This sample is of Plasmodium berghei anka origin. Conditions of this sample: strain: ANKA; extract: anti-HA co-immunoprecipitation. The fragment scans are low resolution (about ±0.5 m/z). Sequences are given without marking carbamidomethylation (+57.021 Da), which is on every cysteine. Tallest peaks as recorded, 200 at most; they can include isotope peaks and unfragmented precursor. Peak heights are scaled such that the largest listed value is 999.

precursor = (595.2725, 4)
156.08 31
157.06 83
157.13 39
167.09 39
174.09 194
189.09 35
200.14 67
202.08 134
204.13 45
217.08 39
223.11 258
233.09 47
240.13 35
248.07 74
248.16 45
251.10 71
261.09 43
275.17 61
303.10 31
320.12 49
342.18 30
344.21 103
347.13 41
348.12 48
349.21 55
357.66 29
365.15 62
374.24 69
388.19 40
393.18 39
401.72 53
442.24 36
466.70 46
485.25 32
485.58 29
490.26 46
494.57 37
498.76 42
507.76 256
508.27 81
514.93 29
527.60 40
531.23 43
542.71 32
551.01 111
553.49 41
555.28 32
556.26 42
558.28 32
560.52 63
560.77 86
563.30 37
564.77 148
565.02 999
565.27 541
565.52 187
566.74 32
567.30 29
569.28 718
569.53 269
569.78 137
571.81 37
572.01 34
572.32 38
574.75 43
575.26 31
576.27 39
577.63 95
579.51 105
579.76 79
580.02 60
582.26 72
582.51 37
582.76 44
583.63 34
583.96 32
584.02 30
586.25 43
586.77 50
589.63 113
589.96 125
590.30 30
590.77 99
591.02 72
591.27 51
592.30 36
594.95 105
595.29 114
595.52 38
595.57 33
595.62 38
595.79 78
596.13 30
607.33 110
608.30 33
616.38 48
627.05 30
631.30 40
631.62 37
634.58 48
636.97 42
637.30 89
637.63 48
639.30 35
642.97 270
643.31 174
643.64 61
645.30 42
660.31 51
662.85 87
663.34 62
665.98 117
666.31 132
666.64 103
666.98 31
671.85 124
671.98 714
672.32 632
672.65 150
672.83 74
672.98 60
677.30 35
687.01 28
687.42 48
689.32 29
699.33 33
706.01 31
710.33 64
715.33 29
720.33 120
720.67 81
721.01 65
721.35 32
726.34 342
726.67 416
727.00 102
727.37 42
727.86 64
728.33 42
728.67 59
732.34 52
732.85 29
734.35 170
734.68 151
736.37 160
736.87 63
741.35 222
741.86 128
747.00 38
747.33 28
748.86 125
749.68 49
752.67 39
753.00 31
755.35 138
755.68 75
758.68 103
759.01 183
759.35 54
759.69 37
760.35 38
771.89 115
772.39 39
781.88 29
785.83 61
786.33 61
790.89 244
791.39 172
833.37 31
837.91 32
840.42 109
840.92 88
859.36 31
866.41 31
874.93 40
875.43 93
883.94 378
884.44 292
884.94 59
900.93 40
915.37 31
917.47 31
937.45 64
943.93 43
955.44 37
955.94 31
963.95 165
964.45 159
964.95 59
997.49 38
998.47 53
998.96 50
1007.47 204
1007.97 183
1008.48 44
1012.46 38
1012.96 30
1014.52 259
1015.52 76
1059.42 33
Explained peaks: -
Top candidate: no reliable match